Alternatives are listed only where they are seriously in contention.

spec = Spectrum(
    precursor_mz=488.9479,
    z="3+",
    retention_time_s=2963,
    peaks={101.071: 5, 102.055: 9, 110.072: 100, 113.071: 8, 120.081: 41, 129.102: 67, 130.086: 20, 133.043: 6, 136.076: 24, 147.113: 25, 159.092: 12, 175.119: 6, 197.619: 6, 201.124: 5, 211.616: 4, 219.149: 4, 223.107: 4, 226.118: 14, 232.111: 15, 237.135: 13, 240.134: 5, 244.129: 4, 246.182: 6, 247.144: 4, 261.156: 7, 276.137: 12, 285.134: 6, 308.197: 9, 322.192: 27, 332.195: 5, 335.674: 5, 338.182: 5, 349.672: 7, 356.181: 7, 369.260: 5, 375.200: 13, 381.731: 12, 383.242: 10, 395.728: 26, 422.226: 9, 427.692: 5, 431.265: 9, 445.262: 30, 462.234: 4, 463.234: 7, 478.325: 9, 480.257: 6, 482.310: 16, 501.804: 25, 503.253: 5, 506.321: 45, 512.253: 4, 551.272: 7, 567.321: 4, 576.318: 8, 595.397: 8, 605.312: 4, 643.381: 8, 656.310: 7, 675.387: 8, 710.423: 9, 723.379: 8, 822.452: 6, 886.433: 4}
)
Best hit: RVLHHFVLMANK
How sure: 0.99
Modified residues: none | Chemical formula: C67H109N21O14S | Matched intensity: 60% | Bonds covered: 9 of 11 | Protein's organism: Nematostella vectensis | Measured neutral mass: 1463.822 Da | Residues the ladder does not order: R1-L3
Annotated peaks: {"110.072": "immonium H", "120.081": "b2-NH3^2", "129.102": "y1-H2O", "130.086": "y1-NH3", "147.113": "y1", "219.149": "int FV-CO", "244.129": "y2-NH3", "247.144": "int FV", "261.156": "y2", "285.134": "int HF", "322.192": "b5^2", "332.195": "y3", "369.260": "b3", "395.728": "b6^2", "445.262": "b7^2", "463.234": "y4", "478.325": "a4", "480.257": "y8^2", "501.804": "b8^2", "506.321": "b4", "567.321": "b9^2", "576.318": "y5", "643.381": "b5", "675.387": "y6", "822.452": "y7"}
Apparently also in the isolation window: EKHAGSFDIVHVK (3+, m/z 489.60): y2 246.182, y3 383.242, y4 482.310, y5 595.397, y6 710.423

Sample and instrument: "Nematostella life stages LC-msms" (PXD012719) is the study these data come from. Material from Nematostella vectensis was analysed. Protease: trypsin. Instrument and fragmentation method: Q Exactive, HCD.